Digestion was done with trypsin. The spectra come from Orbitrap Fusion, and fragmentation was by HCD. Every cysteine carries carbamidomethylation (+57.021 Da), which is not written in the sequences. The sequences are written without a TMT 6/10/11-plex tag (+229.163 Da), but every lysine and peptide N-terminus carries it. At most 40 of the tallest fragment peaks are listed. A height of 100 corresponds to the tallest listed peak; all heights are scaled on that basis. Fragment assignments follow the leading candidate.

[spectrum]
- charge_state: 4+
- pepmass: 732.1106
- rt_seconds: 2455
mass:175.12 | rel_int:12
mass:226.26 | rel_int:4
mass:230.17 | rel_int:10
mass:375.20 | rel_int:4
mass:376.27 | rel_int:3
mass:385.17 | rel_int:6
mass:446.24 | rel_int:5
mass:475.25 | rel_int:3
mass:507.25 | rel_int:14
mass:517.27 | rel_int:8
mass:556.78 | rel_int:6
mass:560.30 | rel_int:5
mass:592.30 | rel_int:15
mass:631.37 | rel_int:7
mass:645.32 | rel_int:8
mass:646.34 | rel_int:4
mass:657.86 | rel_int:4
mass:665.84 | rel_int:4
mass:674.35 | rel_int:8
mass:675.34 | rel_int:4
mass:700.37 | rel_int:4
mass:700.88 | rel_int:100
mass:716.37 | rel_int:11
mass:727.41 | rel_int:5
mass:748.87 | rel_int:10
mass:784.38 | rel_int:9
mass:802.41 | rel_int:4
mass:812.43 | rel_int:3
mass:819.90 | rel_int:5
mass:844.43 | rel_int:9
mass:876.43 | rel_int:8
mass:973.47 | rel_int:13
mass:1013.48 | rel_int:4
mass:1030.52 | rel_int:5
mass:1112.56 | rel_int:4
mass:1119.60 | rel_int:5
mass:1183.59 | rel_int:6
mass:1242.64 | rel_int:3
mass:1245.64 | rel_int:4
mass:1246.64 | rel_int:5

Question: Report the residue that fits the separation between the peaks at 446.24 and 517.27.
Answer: The distance between the peaks is 71.03, which fits the residue mass of alanine (A), 71.04.

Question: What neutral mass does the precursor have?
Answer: 2924.413 Da, the result of (m/z minus 1.00728) times 4.

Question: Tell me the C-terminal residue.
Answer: R, arginine.

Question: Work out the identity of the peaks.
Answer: b9^2 at 592.30, b7^2 at 507.25, y9 at 973.47, y1 at 175.12, y7 at 716.37, b12^2 at 748.87, cleaved tag at 230.17, b13^2 at 784.38, y8 at 844.43, y5 at 517.27, b6 at 876.43, b9 at 1183.59, APSE internal at 385.17, b8^2 at 556.78, b14^2 at 819.90, y4 at 446.24, b9-CH4SO at 1119.60, b8 at 1112.56, b7 at 1013.48, y3 at 375.20, b11-H2O^2 at 675.34, b6-CH4SO at 812.43

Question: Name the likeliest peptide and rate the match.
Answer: M[Oxidation]AEIGEHVAPSEAANSLEQAQAAAER
Assignment confidence: confident, 99%

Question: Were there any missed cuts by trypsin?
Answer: None were missed.

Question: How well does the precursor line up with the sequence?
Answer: The error is -0.1 ppm, given a calculated m/z of 732.1107.

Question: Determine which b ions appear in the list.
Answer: b6, b7, b8, b9, b12, b13 and b14.